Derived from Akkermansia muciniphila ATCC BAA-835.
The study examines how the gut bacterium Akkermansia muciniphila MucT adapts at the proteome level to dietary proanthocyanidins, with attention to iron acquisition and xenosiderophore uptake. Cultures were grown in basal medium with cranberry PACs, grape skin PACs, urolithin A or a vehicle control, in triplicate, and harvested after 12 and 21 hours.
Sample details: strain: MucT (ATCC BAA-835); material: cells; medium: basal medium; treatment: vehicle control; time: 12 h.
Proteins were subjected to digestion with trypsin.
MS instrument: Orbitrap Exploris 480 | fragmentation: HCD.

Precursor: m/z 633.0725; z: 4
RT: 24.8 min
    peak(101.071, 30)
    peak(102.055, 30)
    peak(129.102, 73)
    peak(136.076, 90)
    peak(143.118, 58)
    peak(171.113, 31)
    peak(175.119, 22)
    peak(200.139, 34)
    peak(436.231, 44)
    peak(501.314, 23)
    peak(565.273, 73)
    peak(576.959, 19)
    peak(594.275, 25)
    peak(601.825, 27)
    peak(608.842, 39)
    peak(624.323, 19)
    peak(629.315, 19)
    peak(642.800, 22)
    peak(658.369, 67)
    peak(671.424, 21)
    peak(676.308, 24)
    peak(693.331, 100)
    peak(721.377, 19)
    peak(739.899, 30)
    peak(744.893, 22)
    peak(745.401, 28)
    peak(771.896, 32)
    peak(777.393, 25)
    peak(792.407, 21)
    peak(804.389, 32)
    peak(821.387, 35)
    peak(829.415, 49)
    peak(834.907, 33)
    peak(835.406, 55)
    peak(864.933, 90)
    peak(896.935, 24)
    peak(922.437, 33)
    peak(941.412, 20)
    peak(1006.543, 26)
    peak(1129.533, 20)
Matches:
  KYLVGETKDPALYETQQEFNR (0.90)
PTMs: none | Chemical formula: C113H173N29O37 | Cleavages seen: 9 of 20 | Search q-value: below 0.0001 | Protein: DUF4381 domain-containing protein (Amuc_1779, B2UMP1) | Protein positions: 106-126 | Taxon: Akkermansia muciniphila | Residues the ladder does not order: K1-A11, F19-N20
Ions assigned:
mz,ion
101.071,imm Q
102.055,imm E
136.076,imm Y
175.119,y1
436.231,y3
565.273,y4
601.825,b11^2
658.369,b12^2
676.308,y5-NH3
693.331,y5
739.899,b13^2
821.387,y6
922.437,y7